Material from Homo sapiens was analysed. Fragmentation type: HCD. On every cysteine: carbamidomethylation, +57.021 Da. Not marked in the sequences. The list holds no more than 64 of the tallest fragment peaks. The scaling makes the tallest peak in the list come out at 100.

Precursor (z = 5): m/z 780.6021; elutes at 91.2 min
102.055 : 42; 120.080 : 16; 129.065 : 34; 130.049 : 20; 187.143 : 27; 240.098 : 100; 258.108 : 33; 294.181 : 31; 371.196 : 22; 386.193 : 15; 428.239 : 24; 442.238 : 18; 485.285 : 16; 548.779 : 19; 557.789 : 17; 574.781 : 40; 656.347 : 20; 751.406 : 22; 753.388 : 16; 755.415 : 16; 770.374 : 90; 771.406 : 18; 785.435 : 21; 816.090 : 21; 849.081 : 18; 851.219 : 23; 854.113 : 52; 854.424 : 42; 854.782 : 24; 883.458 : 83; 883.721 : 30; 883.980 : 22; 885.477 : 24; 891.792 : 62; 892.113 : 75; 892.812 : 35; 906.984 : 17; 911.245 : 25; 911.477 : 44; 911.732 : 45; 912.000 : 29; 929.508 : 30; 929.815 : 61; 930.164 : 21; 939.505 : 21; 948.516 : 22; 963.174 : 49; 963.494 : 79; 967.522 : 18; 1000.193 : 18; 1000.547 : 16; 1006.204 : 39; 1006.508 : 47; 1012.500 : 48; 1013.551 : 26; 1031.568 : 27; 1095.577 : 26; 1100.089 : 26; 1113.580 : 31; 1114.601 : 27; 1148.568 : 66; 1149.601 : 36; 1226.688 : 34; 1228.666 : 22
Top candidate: (ac)-SQLERNIETIINTFHQYSVKLGHPDTLNQGEFK - 90%
Modifications: acetylation on the N-terminus | Chemical formula: C173H268N48O55 | Precursor mass error: +2.3 ppm | Neutral mass: 3897.974 Da | Stretches of unproven order: E4-R5, I11-N12, T13-Y17, S18-H23, P24-E31, F32-K33
Ion assignments: 102.055 is a1; 120.080 is imm. F; 130.049 is b1; 240.098 is b2-18; 258.108 is b2; 294.181 is y2; 371.196 is b3; 442.238 is b7^2; 548.779 is b9-17^2; 574.781 is y10^2; 656.347 is b5; 770.374 is b6; 816.090 is y21^3; 883.458 is b7; 885.477 is y16^2; 891.792 is y23^3; 911.477 is b15-17^2; 963.174 is y25^3; 1012.500 is b8; 1113.580 is b9; 1148.568 is y10; 1149.601 is b19-18^2